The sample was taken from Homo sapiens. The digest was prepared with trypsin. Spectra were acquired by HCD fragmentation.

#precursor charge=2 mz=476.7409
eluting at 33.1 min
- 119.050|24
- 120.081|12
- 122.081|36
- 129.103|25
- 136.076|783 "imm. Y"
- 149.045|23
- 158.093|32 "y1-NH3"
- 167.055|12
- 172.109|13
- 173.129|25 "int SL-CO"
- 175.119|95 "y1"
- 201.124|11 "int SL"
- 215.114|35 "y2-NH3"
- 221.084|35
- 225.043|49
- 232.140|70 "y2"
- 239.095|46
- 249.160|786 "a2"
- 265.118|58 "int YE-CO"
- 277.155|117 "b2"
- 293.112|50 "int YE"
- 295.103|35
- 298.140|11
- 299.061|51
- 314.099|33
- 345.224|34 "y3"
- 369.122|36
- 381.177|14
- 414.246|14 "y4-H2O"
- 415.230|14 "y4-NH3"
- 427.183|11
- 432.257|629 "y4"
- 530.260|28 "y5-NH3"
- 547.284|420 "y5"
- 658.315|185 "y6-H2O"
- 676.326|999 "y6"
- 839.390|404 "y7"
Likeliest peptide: IYEDSLGR
Confidence: 99%
Mods: none
Matched intensity: 91%
Protein's organism: Homo sapiens
Neutral mass: 951.467 Da